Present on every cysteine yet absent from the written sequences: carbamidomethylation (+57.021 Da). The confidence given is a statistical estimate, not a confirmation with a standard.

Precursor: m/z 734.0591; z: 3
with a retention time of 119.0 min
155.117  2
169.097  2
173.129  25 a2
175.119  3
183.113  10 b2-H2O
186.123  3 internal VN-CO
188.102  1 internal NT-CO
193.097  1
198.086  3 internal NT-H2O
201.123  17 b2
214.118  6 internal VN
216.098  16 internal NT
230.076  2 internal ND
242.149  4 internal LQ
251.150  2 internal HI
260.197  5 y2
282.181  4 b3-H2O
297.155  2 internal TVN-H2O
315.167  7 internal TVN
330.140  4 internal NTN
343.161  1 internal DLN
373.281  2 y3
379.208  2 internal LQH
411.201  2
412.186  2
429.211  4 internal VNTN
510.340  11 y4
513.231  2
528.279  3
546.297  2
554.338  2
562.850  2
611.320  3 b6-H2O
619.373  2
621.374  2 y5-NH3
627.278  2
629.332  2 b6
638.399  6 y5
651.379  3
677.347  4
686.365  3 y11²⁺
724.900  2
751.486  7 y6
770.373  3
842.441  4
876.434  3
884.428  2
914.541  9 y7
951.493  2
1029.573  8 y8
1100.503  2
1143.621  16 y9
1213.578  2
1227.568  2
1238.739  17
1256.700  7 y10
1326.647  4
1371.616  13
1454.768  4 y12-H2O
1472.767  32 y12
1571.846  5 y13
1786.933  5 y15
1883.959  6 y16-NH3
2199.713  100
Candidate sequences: {"VTVNTNVTDLNDYLQHILK": "98%"}
Molecular formula: C97H158N26O32; Mass error: +0.9 ppm; Matched intensity: 57%; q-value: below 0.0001; Protein: Coatomer subunit beta (Copb1, P23514); Location: 853-871; Observed mass: 2199.155 Da; Residues the ladder does not order: V1-T2, V3-N4, T5-N6, L18-K19

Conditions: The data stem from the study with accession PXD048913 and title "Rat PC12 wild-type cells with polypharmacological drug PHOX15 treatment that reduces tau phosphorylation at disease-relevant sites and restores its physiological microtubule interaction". Sample from Rattus norvegicus. The peptides come from proteins digested with trypsin. Mass spectrometer: Q Exactive.